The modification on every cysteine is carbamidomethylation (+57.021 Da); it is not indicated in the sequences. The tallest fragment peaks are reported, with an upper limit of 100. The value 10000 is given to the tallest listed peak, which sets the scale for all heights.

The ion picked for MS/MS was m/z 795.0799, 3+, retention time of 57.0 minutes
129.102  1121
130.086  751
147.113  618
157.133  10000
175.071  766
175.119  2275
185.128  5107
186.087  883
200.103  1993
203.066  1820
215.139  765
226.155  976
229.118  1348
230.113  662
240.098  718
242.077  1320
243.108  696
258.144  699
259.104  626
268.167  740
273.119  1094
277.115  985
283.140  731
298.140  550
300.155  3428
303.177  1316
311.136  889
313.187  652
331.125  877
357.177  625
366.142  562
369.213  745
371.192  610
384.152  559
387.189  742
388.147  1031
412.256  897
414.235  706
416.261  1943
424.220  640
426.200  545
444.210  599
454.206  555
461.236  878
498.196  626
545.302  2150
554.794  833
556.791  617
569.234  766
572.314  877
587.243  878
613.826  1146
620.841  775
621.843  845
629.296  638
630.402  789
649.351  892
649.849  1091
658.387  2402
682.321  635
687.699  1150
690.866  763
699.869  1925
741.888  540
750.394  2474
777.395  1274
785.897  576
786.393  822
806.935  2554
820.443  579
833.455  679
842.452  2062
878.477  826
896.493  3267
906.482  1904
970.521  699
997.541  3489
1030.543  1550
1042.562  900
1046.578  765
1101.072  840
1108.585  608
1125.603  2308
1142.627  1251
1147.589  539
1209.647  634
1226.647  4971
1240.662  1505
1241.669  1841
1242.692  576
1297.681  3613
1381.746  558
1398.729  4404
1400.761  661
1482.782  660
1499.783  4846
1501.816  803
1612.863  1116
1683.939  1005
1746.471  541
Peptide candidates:
1. ALDSGQGAALTTATQTTHLELQR 0.99
Mods: none | Calculated mass: 2382.2139 Da | Precursor mass error: +1.7 ppm | Share of listed intensity explained: 67% | Bonds covered: 19 of 22 | Source protein: Platelet glycoprotein Ib alpha chain (GP1BA, P07359) | Precursor neutral mass: 2382.218 Da | Residues whose order the peaks leave open: A1-L2, G7-A8, T17-H18
Explained peaks: 175.119 [y1] | 303.177 [y2] | 416.261 [y3] | 545.302 [y4] | 658.387 [y5] | 896.493 [y7] | 997.541 [y8] | 1125.603 [y9] | 1226.647 [y10] | 613.826 [y10 2+] | 1297.681 [y11] | 649.351 [y11 2+] | 1398.729 [y12] | 699.869 [y12 2+] | 1499.783 [y13] | 750.394 [y13 2+] | 1612.863 [y14] | 806.935 [y14 2+] | 842.452 [y15 2+] | 906.482 [y17 2+] | 970.521 [y18 2+] | 185.128 [b2] | 300.155 [b3] | 387.189 [b4] | 444.210 [b5] | 878.477 [y7-H2O] | 554.794 [y9-NH3 2+] | 690.866 [y12-H2O 2+] | 833.455 [y15-H2O 2+] | 1147.589 [y22-H2O 2+] | 426.200 [b5-H2O] | 682.321 [b8-H2O] | 157.133 [a2] | 175.071 [internal DS-CO] | 186.087 [internal GQ] | 200.103 [internal GAA] | 203.066 [internal DS] | 215.139 [internal LT] | 229.118 [internal LD] | 230.113 [internal TQ] | 243.108 [internal GQG] | 273.119 [internal SGQ] | 313.187 [internal GAAL] | 371.192 [internal ELQ] | 388.147 [internal DSGQ] | 649.849 [y11 2+ iso1]

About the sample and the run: Organism of origin: Homo sapiens. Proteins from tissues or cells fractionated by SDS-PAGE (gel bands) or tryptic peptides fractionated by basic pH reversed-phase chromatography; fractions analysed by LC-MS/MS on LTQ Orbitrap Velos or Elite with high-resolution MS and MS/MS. Sample details: clinical group: histologically normal; time: adult; material: platelets; extract: SDS-PAGE gel protein fractionation; method: gel fractionation, LTQ Orbitrap Elite; fraction: 04. The fragments were produced by HCD.